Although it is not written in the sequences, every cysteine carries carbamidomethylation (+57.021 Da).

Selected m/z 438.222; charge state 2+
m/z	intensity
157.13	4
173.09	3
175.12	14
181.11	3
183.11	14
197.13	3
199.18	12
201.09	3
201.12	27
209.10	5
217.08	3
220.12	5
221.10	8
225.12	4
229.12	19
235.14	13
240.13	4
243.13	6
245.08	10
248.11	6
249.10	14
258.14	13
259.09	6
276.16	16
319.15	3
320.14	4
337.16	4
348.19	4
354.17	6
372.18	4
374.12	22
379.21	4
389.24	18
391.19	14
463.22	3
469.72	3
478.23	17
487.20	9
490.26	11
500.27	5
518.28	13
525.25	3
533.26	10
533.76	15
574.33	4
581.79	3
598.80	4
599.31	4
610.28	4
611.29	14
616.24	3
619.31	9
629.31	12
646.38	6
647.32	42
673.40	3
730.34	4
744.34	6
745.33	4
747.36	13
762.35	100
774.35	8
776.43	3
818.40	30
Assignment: LDEELEK
Certainty: secure, 99%
Elemental formula: C37H62N8O16
Calculated mass: 874.4284 Da
Matched intensity: 51%
Cleavages seen: 5 of 6
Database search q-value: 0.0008
Protein: ATP synthase subunit alpha (atpA, O66907)
Protein positions: 482-488
Marked peaks:
m/z 201.12: a2+
m/z 217.08: internal-DE-CO
m/z 225.12: internal-EL-H2O
m/z 229.12: b2+
m/z 243.13: internal-EL
m/z 245.08: internal-DE
m/z 258.14: y2-H2O+
m/z 259.09: internal-EE
m/z 276.16: y2+
m/z 354.17: internal-EEL-H2O
m/z 372.18: internal-EEL
m/z 374.12: internal-DEE
m/z 389.24: y3+
m/z 487.20: b4+
m/z 500.27: y4-H2O+
m/z 518.28: y4+
m/z 629.31: y5-H2O+
m/z 647.32: y5+
m/z 744.34: y6-H2O+
m/z 762.35: y6+
Another precursor seems to contribute: ILQHAQEVSER, 3+, precursor 437.23. Ions: y1+ 175.12, y3+ 391.19, y4+ 490.26, y5+ 619.31, y6+ 747.36, y7+ 818.40

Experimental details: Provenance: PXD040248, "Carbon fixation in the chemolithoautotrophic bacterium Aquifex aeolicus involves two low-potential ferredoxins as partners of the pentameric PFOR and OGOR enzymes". Sample origin: Aquifex aeolicus. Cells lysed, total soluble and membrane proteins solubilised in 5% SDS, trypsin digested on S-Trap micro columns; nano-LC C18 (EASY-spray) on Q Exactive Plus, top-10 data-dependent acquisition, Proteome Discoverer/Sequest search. Sample conditions: strain: VF5; material: cells; medium: SME mineral medium with thiosulfate under H2/CO2; time: late exponential phase; extract: total protein extract (5% SDS), S-Trap digestion. Enzymatic digestion was performed using trypsin. The experiment used HCD for fragmentation.